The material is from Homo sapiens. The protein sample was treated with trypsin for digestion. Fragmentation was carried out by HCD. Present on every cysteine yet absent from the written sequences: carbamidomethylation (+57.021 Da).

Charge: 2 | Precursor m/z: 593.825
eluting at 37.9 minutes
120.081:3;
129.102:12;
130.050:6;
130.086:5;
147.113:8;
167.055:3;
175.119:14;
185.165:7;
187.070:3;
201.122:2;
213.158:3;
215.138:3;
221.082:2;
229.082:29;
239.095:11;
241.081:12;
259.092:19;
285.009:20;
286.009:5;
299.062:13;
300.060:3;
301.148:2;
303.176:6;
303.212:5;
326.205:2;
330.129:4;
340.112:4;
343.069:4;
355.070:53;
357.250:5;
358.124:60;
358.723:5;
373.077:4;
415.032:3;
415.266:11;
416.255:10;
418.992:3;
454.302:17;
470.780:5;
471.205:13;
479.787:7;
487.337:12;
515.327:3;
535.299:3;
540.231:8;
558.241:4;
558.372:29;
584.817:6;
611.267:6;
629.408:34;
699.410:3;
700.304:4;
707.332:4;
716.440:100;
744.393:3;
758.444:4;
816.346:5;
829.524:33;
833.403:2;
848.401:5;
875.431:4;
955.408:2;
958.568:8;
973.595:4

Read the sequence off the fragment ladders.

With m/z 593.825 and charge 2+, the precursor has a neutral mass of 1185.635 Da.

Reading the y ions from the C-terminus, with water plus a proton (19.018) as the start:
y1 175.119: +156.101 = R
y2 303.212: +128.093 = K
y4 487.337: +184.125 = possibly A + L/I (order not shown)
y5 558.372: +71.035 = A
y6 629.408: +71.036 = A
y7 716.440: +87.032 = S
y8 829.524: +113.084 = L/I
y9 958.568: +129.044 = E
Last y -> MH+ (whole peptide): 228.07 = possibly M + P, or N + N (order not shown)

The b series goes from the N-terminus, and its starting value is a proton (1.007):
b2 229.082: +228.075 = possibly M + P, or N + N (order not shown)
b3 358.124: +129.042 = E
b4 471.205: +113.081 = L/I
b5 558.241: +87.036 = S

These singly charged ions give only part of the sequence: [228.075]ELSAA[184.125]KR. Each L may be isoleucine.

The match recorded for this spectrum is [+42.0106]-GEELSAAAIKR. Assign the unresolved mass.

- [+42.0106]-GE: calculated 228.075, observed 228.075
- AI: calculated 184.121, observed 184.125
Total: 1185.635 Da calculated, 1185.635 Da from the precursor.

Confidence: 99%
Fragment annotation: 716.440 [y7], 358.124 [b3], 629.408 [y6], 829.524 [y8], 229.082 [b2], 558.372 [y5], 259.092 [internal EE], 175.119 [y1], 471.205 [b4], 241.081 [internal EE-H2O], 487.337 [y4], 415.266 [y8 2+], 958.568 [y9], 540.231 [b5-H2O], 479.787 [y9 2+], 584.817 [precursor-H2O 2+], 611.267 [b6-H2O], 303.212 [y2], 358.723 [y7 2+], 470.780 [y9-H2O 2+], 558.241 [b5], 330.129 [a3], 340.112 [b3-H2O], 535.299 [y10-H2O 2+], 699.410 [y7-NH3], 201.122 [internal LS], 301.148 [internal SAAA]